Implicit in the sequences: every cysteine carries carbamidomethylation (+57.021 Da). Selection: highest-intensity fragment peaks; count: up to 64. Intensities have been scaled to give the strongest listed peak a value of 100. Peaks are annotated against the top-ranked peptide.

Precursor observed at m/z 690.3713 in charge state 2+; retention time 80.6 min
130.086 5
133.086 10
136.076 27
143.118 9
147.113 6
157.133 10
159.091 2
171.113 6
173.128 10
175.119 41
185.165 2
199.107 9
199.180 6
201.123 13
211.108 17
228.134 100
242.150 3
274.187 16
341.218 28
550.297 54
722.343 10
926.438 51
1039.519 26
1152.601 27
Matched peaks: 143.118 (int IG-CO) | 171.113 (int IG) | 175.119 (y1) | 211.108 (b2-NH3) | 228.134 (b2) | 242.150 (int QL) | 274.187 (y2) | 341.218 (b3) | 550.297 (y4) | 722.343 (y6) | 926.438 (y8) | 1039.519 (y9) | 1152.601 (y10)
Candidates:
1. VQLIGFGN[Deamidated]FEVR [99%]
Precursor error: +2.6 ppm | Matched intensity: 79% | Order not fixed by the main ion series: V1-Q2, G5-F6, G7-N8, F9-E10

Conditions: The proteins underwent trypsin digestion. Run on Q Exactive.